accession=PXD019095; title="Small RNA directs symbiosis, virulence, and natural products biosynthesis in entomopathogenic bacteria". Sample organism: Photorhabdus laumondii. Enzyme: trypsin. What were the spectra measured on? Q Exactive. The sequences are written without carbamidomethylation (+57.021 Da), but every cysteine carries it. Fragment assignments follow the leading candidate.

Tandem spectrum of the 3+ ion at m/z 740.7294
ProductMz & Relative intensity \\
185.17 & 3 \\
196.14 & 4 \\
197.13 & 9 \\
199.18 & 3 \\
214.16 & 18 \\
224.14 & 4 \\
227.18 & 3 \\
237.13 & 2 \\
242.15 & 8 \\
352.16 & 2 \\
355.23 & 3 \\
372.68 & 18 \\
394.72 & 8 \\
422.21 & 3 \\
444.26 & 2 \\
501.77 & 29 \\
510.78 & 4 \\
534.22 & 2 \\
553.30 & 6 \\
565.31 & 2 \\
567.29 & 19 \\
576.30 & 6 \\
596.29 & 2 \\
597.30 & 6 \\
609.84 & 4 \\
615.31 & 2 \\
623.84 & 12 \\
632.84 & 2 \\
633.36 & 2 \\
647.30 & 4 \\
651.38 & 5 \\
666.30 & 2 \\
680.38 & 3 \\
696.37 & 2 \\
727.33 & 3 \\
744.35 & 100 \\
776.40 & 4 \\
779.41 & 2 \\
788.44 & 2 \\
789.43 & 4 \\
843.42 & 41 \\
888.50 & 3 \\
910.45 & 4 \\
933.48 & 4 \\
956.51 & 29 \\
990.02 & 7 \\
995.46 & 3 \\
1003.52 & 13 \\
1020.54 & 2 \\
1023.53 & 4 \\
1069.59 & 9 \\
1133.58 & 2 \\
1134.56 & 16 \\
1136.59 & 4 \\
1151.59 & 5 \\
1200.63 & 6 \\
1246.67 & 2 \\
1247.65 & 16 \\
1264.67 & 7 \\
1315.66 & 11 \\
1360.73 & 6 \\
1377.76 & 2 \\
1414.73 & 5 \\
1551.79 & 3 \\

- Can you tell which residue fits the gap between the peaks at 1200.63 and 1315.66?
  A residue mass of 115.03, that of aspartate (D), matches the observed gap of 115.03.

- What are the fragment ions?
  y(4) at 534.22; y(5) at 647.30; y(6) at 744.35; y(6)++ at 372.68; y(7) at 843.42; y(7)++ at 422.21; y(8) at 956.51; y(9) at 1069.59; y(10) at 1200.63; y(11) at 1315.66; y(12) at 1414.73; y(13) at 1551.79; y(13)++ at 776.40; y(16)++ at 933.48; y(17)++ at 990.02; b(2) at 242.15; b(3) at 355.23; b(9) at 1020.54; b(9)++ at 510.78; b(10) at 1151.59; b(10)++ at 576.30; b(11) at 1264.67; b(11)++ at 632.84; b(12) at 1377.76; y(6)-NH3 at 727.33; b(2)-H2O at 224.14; b(5)-NH3 at 553.30; b(6)-H2O at 651.38; b(7)-H2O at 788.44; b(7)-NH3 at 789.43; b(7)-H2O++ at 394.72; b(8)-NH3 at 888.50; b(8)-H2O++ at 444.26; b(9)-NH3 at 1003.52; b(9)-H2O++ at 501.77; b(10)-H2O at 1133.58; b(10)-NH3 at 1134.56; b(10)-H2O++ at 567.29; b(11)-H2O at 1246.67; b(11)-NH3 at 1247.65; b(11)-H2O++ at 623.84; b(12)-NH3 at 1360.73; b(12)-H2O++ at 680.38; a(2) at 214.16; internal VP at 197.13; internal LI-CO at 199.18; internal LI at 227.18; internal VH at 237.13; internal HVD at 352.16; internal PLRDD at 597.30

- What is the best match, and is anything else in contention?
  QLINTVHVDMLIVPLRDDE (firm, 99%)

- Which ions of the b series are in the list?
  b2, b3, b9, b10, b11 and b12.

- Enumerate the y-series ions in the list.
  y4, y5, y6, y7, y8, y9, y10, y11, y12, y13, y16 and y17.